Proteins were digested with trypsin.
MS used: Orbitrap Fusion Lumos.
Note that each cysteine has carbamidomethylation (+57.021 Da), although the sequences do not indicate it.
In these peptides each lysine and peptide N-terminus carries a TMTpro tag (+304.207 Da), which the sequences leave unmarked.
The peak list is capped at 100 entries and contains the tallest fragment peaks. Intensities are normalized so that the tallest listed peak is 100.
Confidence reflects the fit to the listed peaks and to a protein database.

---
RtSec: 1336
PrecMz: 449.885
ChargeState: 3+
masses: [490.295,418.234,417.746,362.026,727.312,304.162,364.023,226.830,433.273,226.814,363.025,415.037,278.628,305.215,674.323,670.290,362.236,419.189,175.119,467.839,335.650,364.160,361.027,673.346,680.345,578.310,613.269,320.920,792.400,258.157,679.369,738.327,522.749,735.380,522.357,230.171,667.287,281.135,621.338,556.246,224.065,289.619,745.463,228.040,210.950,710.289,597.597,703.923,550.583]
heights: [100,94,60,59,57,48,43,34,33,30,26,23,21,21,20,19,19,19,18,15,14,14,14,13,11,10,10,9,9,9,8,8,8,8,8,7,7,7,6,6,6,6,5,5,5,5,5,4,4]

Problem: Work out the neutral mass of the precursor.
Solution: 1346.633 Da, obtained as 3 × (m/z − 1.00728).

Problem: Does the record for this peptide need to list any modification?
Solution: No modification to report.

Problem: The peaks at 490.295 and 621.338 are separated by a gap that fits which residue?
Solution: The spacing of 131.043 matches methionine (M), whose residue mass is 131.040.

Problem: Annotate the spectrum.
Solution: 490.30 b3, 727.31 y7, 304.16 y2, 433.27 b2, 278.63 y4++, 305.22 cleaved tag, 674.32 precursor++, 670.29 y6, 362.24 b1, 419.19 y3, 175.12 y1, 335.65 y6++, 364.16 y7++, 613.27 y5, 792.40 b7, 522.75 b9++, 735.38 b6, 621.34 b4, 556.25 y4, 710.29 y7-NH3

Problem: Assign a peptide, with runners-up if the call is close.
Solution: GAGMGGGHDER (confidence 0.99)

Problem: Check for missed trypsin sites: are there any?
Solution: No missed sites.

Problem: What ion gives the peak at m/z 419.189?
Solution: mz=419.189; ion=y3; description=the last 3 residues (DER), charge 1+

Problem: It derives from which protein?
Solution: ATP-dependent zinc metalloprotease FtsH 1 (ftsH1, Q6MLS7), residues 272 to 282.